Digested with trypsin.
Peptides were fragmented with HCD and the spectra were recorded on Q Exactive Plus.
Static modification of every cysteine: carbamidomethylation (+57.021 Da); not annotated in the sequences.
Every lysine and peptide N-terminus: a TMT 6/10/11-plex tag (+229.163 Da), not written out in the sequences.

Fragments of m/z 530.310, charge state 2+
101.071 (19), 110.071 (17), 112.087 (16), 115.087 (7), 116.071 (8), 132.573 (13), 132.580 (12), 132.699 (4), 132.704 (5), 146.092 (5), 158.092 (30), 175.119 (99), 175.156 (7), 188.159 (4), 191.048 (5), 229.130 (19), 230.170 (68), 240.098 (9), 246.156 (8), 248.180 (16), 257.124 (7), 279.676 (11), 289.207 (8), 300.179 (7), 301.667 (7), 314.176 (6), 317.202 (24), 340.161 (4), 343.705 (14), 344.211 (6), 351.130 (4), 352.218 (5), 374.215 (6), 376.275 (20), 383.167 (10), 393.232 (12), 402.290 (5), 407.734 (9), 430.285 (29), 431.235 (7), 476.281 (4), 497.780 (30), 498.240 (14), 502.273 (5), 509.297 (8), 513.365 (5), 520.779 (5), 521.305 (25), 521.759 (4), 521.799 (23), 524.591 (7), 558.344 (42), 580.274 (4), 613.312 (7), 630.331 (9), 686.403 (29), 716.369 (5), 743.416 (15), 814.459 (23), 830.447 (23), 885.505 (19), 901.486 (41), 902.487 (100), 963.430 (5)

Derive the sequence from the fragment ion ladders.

The uncharged mass of the precursor at m/z 530.310 (2+) is 1058.605 Da.

Start at 19.018 (water plus a proton) and follow the y series from the C-terminus:
y1 175.119: +156.101 = R
y2 246.156: +71.037 = A
y3 374.215: +128.059 = Q
y4 502.273: +128.058 = Q
y5 630.331: +128.058 = Q
y6 743.416: +113.085 = L/I
From the final y ion to the full peptide (MH+): 316.20 = S with the terminal +229.16

b ladder (N-terminus first), start = proton (1.007):
b1 317.202: +316.195 = S with the terminal +229.16
b2 430.285: +113.083 = L/I
b3 558.344: +128.059 = Q
b4 686.403: +128.059 = Q
b5 814.459: +128.056 = Q
b6 885.505: +71.046 = A
MH+ less water exceeds the last b ion by 156.10, corresponding to R

The peptide that matches is SLQQQAR, with a calculated mass of 1058.604 Da. Caveat: nothing in these steps tells L from I.

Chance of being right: 0.99
Marked peaks: y1 (175.119); cleaved tag (230.170); b3 (558.344); y1-17 (158.092); b4 (686.403); b2 (430.285); parent-18(2+) (521.305); b1 (317.202); b5 (814.459); parent-17(2+) (521.799); y2-17 (229.130); b6 (885.505); imm. Q (101.071); imm. R-17 (112.087); y6 (743.416); y5 (630.331); y2 (246.156); a1 (289.207); int(QQ) (257.124); y3 (374.215); a2 (402.290); y4 (502.273)